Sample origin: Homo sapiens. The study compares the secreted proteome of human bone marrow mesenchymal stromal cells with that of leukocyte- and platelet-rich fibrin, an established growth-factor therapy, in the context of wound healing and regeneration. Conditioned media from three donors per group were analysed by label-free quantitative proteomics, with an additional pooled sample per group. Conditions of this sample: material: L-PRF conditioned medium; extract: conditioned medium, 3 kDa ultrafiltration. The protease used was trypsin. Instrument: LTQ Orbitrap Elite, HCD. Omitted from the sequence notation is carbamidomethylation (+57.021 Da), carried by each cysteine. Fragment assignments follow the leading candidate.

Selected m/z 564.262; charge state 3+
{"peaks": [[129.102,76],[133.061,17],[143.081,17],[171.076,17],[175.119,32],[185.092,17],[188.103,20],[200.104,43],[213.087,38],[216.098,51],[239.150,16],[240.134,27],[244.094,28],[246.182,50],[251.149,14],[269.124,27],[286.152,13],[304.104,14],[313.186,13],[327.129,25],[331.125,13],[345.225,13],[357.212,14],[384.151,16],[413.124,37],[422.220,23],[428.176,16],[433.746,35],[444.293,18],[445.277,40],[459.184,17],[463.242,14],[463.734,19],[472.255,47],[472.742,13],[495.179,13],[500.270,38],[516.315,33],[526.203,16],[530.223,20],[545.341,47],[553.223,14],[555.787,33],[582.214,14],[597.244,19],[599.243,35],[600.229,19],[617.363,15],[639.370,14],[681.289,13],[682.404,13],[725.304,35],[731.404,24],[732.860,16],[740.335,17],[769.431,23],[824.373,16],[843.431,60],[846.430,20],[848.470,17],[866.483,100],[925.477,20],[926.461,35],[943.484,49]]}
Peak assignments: 246.182 = y2 | 445.277 = y4 | 516.315 = y5 | 617.363 = y6 | 731.404 = y7 | 846.430 = y8 | 943.484 = y9 | 216.098 = b2 | 331.125 = b3 | 459.184 = b4 | 530.223 = b5 | 357.212 = y3-NH3 | 925.477 = y9-H2O | 926.461 = y9-NH3 | 463.242 = y9-H2O^2 | 463.734 = y9-NH3^2 | 599.243 = b6-H2O | 600.229 = b6-NH3 | 188.103 = a2 | 327.129 = internal PDN | 428.176 = internal PDNT
Sequences that fit:
  NTDQASMPDNTAAQKV [0.99]
PTMs: none; Chemical formula: C67H111N21O28S; Cleavages seen: 11 of 15; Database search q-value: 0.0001; Stretches of unproven order: N1-T2, S6-M7, A13-Q14, K15-V16